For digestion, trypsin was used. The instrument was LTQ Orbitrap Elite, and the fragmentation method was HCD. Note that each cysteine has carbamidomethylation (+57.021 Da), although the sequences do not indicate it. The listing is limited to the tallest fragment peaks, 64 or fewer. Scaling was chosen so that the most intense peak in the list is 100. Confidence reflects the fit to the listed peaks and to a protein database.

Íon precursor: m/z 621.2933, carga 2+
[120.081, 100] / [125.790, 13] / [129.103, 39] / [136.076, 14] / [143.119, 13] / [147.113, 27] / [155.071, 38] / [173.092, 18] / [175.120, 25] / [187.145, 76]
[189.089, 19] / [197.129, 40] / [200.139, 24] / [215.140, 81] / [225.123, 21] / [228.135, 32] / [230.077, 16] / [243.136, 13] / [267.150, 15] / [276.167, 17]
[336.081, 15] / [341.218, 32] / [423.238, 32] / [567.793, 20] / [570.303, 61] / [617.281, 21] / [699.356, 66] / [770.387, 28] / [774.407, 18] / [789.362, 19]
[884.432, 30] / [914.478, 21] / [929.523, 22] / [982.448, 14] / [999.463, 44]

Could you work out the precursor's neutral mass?
With 1.00728 as the proton mass, (m/z − 1.00728) × 2 = 1240.572 Da.

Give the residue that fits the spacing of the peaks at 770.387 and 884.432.
Here the gap is 114.045, a match for asparagine (N) with its residue mass of 114.043.

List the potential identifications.
ELDNAQ[Deamidated]FFTR - 0.99

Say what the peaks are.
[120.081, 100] [imm F] / [125.790, 13] [?] / [129.103, 39] [?] / [136.076, 14] [?] / [143.119, 13] [?] / [147.113, 27] [?] / [155.071, 38] [?] / [173.092, 18] [?] / [175.120, 25] [y1] / [187.145, 76] [?]
[189.089, 19] [?] / [197.129, 40] [?] / [200.139, 24] [?] / [215.140, 81] [a2] / [225.123, 21] [b2-H2O] / [228.135, 32] [?] / [230.077, 16] [internal DN] / [243.136, 13] [b2] / [267.150, 15] [?] / [276.167, 17] [y2]
[336.081, 15] [?] / [341.218, 32] [?] / [423.238, 32] [y3] / [567.793, 20] [?] / [570.303, 61] [y4] / [617.281, 21] [?] / [699.356, 66] [y5] / [770.387, 28] [y6] / [774.407, 18] [?] / [789.362, 19] [?]
[884.432, 30] [y7] / [914.478, 21] [?] / [929.523, 22] [?] / [982.448, 14] [?] / [999.463, 44] [y8]

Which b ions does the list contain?
b2.

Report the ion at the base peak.
Peak m/z 120.081 -> imm F: the immonium ion of phenylalanine.

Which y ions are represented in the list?
y1, y2, y3, y4, y5, y6, y7 and y8.